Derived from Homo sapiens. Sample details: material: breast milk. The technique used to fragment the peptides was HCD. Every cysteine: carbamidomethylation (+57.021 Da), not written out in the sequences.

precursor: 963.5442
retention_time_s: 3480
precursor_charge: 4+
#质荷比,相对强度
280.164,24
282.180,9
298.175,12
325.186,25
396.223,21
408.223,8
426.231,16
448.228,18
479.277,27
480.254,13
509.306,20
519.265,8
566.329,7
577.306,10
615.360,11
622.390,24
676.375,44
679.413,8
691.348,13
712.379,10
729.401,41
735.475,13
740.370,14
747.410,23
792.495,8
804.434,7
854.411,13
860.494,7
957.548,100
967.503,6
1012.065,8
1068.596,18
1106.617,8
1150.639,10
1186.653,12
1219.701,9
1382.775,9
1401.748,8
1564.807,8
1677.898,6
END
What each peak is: [(480.254, "y4"), (676.375, "y6 +PV"), (747.410, "y7 +A"), (860.494, "y8 +L"), (957.548, "y9 +P"), (479.277, "y9²⁺"), (1186.653, "y11 +TQ"), (1382.775, "y13 +PV"), (566.329, "b6"), (679.413, "b7 +L"), (792.495, "b8 +L"), (325.186, "y3-H2O"), (280.164, "PVT-H2O internal"), (282.180, "PLA internal"), (298.175, "PVT internal"), (396.223, "PVQA internal"), (426.231, "LNPT internal"), (448.228, "PVHN internal"), (509.306, "PVQAL internal"), (577.306, "PTHQI internal"), (615.360, "PLAPVH internal"), (622.390, "PVQALL internal"), (740.370, "PTHQIY internal")]
Peptide candidates:
1. AVPVQALLLNQELLLNPTHQIYPVTQPLAPVHNPI: 90%
Chemical formula: C179H288N46O48; Monoisotopic mass: 3850.1509 Da; Precursor mass error: -0.8 ppm; Bonds covered: 10 of 34; Protein's organism: Homo sapiens; Neutral mass: 3850.148 Da; Stretches of unproven order: A1-A6, L9-Y22, P23-V24, T25-Q26, P30-V31, H32-I35